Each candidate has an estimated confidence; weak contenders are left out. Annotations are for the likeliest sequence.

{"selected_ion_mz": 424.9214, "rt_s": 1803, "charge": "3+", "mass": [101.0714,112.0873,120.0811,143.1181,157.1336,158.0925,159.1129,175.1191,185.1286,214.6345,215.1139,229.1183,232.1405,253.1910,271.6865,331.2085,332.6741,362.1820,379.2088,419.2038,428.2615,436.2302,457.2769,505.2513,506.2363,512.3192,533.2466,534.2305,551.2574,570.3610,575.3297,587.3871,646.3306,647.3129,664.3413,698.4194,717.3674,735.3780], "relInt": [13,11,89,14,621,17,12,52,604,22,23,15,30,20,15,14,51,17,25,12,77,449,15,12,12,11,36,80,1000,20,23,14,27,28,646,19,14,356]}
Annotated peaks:
ion	m/z
y1	175.12
y2	232.14
y3	331.21
y4	428.26
y4^2+	214.63
y5	575.33
b5	457.28
b6	570.36
b7	698.42
y1-17	158.09
y2-17	215.11
imm Q	101.07
imm R-17	112.09
imm F	120.08
Potential peptides:
  SIKAGLQFPVGR 90%
Chemical formula: C58H97N17O15
Calculated monoisotopic mass: 1271.7350 Da
Precursor error: +5.8 ppm
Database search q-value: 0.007
Precursor neutral mass: 1271.742 Da

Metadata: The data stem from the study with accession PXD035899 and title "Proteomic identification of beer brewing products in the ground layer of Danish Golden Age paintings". Sample details: material: painting ground layer (canvas). Proteolysis: trypsin. Precursors were fragmented using HCD; instrument: Q Exactive HF.